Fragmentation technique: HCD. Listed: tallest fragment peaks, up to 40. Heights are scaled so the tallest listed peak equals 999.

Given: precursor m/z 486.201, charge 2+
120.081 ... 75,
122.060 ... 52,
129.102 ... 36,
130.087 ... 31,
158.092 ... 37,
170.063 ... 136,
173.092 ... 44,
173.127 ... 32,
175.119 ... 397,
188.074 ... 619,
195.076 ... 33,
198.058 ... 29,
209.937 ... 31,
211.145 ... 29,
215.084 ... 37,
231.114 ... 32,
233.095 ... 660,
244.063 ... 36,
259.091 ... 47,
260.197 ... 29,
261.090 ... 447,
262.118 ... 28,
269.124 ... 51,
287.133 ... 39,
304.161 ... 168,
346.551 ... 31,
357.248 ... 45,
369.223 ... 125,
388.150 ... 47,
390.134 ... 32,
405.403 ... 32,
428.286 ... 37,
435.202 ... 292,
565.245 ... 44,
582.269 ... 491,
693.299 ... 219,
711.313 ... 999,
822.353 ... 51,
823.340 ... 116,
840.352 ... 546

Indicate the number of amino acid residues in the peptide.
A total of 7 residues.

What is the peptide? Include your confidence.
MEEFMER [0.99]

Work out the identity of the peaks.
y5 at 711.313 | a2 at 233.095 | y6 at 840.352 | y4 at 582.269 | b2 at 261.090 | y1 at 175.119 | y3 at 435.202 | y5-H2O at 693.299 | y2 at 304.161 | Imm-F at 120.081 | internal EE at 259.091 | y4-NH3 at 565.245 | y2-NH3 at 287.133 | y1-NH3 at 158.092 | b3 at 390.134

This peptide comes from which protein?
Bone morphogenetic protein 15 (BMP15, O95972), residues 253 to 259.